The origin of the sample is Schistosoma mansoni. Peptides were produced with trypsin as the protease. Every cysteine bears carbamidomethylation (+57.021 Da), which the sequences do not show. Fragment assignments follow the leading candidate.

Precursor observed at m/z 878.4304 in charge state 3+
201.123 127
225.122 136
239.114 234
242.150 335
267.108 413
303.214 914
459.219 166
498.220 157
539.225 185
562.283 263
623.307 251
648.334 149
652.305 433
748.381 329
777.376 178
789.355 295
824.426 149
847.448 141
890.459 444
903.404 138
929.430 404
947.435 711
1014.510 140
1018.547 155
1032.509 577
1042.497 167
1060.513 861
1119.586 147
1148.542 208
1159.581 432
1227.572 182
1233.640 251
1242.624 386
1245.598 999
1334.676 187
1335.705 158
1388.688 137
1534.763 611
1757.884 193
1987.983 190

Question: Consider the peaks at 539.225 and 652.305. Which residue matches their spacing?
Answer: The gap comes to 113.080. The residue that fits is leucine or isoleucine (L/I), residue mass 113.084.

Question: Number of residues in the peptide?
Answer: 25 residues in total.

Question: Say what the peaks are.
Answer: 1245.598 -> y12, 1060.513 -> b10, 947.435 -> b9, 652.305 -> b6, 1159.581 -> b11, 267.108 -> b2, 929.430 -> b9-18, 1242.624 -> b12-18, 242.150 -> internal-QI, 748.381 -> y7, 789.355 -> b7, 562.283 -> y5, 623.307 -> y12^2+, 239.114 -> a2, 1148.542 -> y11, 539.225 -> b5, 1227.572 -> y12-18, 1042.497 -> b10-18, 498.220 -> internal-PN(deam)GEV, 847.448 -> y8, 1388.688 -> b13, 201.123 -> internal-VT

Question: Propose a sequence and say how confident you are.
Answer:
1. HESGQIHTGLVTQPN(deam)GEVSVNDSVK [fairly high]

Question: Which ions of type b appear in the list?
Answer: b2, b5, b6, b7, b9, b10, b11 and b13.

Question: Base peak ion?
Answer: m/z 1245.598 is identified as y12, representing the last 12 residues (PNGEVSVNDSVK), charge 1+.

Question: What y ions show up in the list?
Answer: y5, y7, y8, y11 and y12.